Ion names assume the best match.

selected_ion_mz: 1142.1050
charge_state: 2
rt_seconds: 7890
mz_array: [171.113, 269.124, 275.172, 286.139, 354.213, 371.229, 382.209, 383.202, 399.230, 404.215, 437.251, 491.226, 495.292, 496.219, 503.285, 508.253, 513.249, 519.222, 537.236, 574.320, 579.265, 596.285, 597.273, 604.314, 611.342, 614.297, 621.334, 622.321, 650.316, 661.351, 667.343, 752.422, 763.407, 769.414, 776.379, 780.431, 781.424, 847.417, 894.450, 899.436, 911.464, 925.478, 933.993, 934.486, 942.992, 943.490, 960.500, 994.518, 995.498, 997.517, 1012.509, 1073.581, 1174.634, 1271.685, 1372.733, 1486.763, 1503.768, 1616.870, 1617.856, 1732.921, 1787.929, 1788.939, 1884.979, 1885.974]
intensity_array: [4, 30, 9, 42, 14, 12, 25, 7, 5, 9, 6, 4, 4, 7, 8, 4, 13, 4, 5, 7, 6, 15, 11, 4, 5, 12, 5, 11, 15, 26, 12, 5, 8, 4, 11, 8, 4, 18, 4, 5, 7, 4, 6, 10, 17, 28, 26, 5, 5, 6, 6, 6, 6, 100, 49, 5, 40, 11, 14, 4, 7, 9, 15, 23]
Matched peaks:
275.172 → y3 +GAK
404.215 → y4 +E
503.285 → y5 +V
574.320 → y6 +A
661.351 → y7 +S
776.379 → y8 +D
847.417 → y9 +A
960.500 → y10 +L
1073.581 → y11 +I
1174.634 → y12 +T
1271.685 → y13 +P
1372.733 → y14 +T
1503.768 → y15 +M
1616.870 → y16 +L
1787.929 → y18 +GN
1884.979 → y19 +P
942.992 → y19^2+
171.113 → b2 +LG
286.139 → b3 +D
399.230 → b4 +L
667.343 → b7 +PGN
780.431 → b8 +L
911.464 → b9 +M
1012.509 → b10 +T
1486.763 → y15-17
933.993 → y19-18^2+
934.486 → y19-17^2+
650.316 → b7-17
763.407 → b8-17
994.518 → b10-18
995.498 → b10-17
371.229 → a4
269.124 → internal-PGN
382.209 → internal-LPGN
513.249 → internal-PGNLM
611.342 → internal-PTILAD
614.297 → internal-PGNLMT
943.490 → y19^2+ iso1
1788.939 → y18 iso1
1885.974 → y19 iso1
Top candidate: LGDLPGNLMTPTILADSAVEGAK
Estimated confidence: 90%
Modified residues: none | Elemental formula: C99H167N25O34S | Monoisotopic mass: 2282.1828 Da | Mass error: +5.5 ppm | Intensity explained: 81% | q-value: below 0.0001 | Source protein: Probable cytosol aminopeptidase (pepA, Q6MH10) | Protein positions: 187-209 | Protein's organism: Bdellovibrio bacteriovorus | Neutral mass: 2282.195 Da | Residues whose order the peaks leave open: L1-G2, G6-N7, G21-K23

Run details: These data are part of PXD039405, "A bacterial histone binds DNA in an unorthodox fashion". Experimental condition: organism: Bdellovibrio bacteriovorus; material: cells; extract: whole cell extract; method: Q Exactive, HCD, 120 min gradient. The digestion used trypsin. The peptide ions were fragmented by HCD.